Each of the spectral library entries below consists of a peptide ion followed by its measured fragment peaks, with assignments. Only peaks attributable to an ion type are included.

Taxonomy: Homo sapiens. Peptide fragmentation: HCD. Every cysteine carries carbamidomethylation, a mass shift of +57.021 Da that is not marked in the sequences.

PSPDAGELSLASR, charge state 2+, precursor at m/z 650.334
157.099 22 a2+
167.083 2 b2-H2O+
175.121 6 y1+
185.094 31 b2+
187.073 1 internal DA
213.089 21 internal PD
262.154 6 y2+
264.139 1 b3-H2O+
282.146 1 b3+
284.127 15 internal PDA
300.122 2 internal SPD
333.190 8 y3+
341.148 2 internal PDAG
371.157 2 internal SPDA
397.174 5 b4+
446.280 10 y4+
468.211 4 b5+
470.193 5 internal PDAGE
533.309 23 y5+
549.289 7 y11-H2O++
558.294 100 y11++
601.810 13 y12++
641.337 5 prec-H2O++
646.400 24 y6+
775.437 10 y7+
832.459 36 y8+
903.497 42 y9+
1018.525 27 y10+
1115.579 45 y11+
1202.603 9 y12+
Confidence: very strong, 99%

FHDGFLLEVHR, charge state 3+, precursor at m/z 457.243
110.073 24 H immonium
120.082 25 F immonium
156.594 6 y2++
158.094 3 y1-NH3+
175.121 38 y1+
206.129 8 y3++
215.141 4 internal LE-CO
237.136 5 internal VH
243.136 5 internal LE
253.095 9 internal HD
257.142 8 a2+
261.645 12 y4-H2O++
285.137 31 b2+
294.170 3 y2-H2O+
295.154 8 y2-NH3+
310.118 3 internal HDG
312.180 31 y2+
318.185 2 y5-H2O++
320.128 11 internal DGF
327.193 8 y5++
348.170 2 internal EVH-H2O
366.179 4 internal EVH
394.222 4 y3-NH3+
400.165 9 b3+
408.218 3 y10+++
411.250 59 y3+
433.212 4 internal DGFL
522.283 16 y4-H2O+
540.294 100 y4+
576.262 24 a5+
586.243 3 b5-H2O+
604.257 50 b5+
635.365 3 y5-H2O+
636.356 4 y5-NH3+
653.379 52 y5+
689.346 14 a6+
699.328 4 b6-H2O+
717.342 45 b6+
766.463 9 y6+
830.430 7 b7+
959.473 4 b8+
Confidence: very strong, 99%

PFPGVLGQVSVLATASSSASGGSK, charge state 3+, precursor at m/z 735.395
120.082 12 F immonium
129.104 9 y1-H2O+
145.098 6 internal AT-CO
147.114 6 y1+
155.083 10 internal PG
173.094 10 internal AT
186.089 6 internal GQ
217.135 37 a2+
234.147 6 y2+
245.131 26 b2+
254.152 17 internal PGV
291.168 7 y3+
299.175 5 internal LGQ
348.191 18 y4+
367.237 11 internal PGVL
435.223 28 y5+
461.220 5 y11-H2O++
496.742 7 y12-H2O++
498.275 31 b5+
506.262 23 y6+
552.320 12 internal PGVLGQ
593.294 32 y7+
611.361 39 b6+
668.383 6 b7+
680.326 43 y8+
749.343 9 y9-H2O+
767.359 100 y9+
796.441 23 b8+
838.391 47 y10+
895.518 18 b9+
939.446 59 y11+
964.534 32 b10-H2O+
971.527 8 y22-H2O++
982.544 19 b10+
992.472 18 y12-H2O+
1010.485 43 y12+
1063.606 23 b11-H2O+
1081.613 34 b11+
1105.558 12 y13-H2O+
1123.568 19 y13+
Confidence: very strong, 99%

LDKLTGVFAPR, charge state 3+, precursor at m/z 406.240
120.081 100 F immonium
158.093 6 y1-NH3+
175.120 33 y1+
191.119 14 internal FA-CO
201.124 5 a2+
219.113 7 internal FA
244.130 8 internal DK
245.643 6 y4++
255.146 27 y2-NH3+
272.173 54 y2+
339.204 7 b3-H2O+
343.210 41 y3+
357.215 7 b3+
400.256 4 internal KLTG
452.289 5 b4-H2O+
490.279 99 y4+
610.358 6 b6-H2O+
628.368 13 b6+
646.370 8 y6+
727.436 6 b7+
747.417 15 y7+
860.501 9 y8+
Confidence: very strong, 99%

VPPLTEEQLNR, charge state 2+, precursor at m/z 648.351
169.133 18 a2+
175.119 4 y1+
183.149 4 internal PL-CO
197.128 15 b2+
211.144 3 internal PL
294.181 2 b3+
308.197 2 internal PPL
402.247 2 y3+
530.305 2 y4+
541.281 3 y9-H2O++
550.291 13 y9++
589.813 3 y10-H2O++
590.311 4 y10-H2O++ isotope
598.816 100 y10++
659.345 6 y5+
667.331 1 internal PPLTEE
788.386 5 y6+
889.435 20 y7+
1002.519 8 y8+
1081.559 2 y9-H2O+
1082.552 4 y9-NH3+
1099.573 90 y9+
1196.622 2 y10+
Confidence: very strong, 99%

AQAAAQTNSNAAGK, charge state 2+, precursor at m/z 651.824
129.102 12 y1-H2O+
143.082 7 internal AA
147.113 5 y1+
172.108 6 a2+
183.077 40 b2-NH3+
200.103 100 b2+
202.083 3 internal NS
204.134 16 y2+
214.119 7 internal AAA
253.131 3 b3-H2O+
254.114 12 b3-NH3+
271.140 71 b3+
275.172 14 y3+
314.184 4 a4+
325.151 14 b4-NH3+
342.177 21 b4+
346.208 13 y4+
385.221 3 a5+
413.218 4 b5+
436.718 3 y9-H2O++
443.228 4 y5-NH3+
460.251 9 y5+
547.284 14 y6+
661.327 17 y7+
762.374 34 y8+
Confidence: very strong, 99%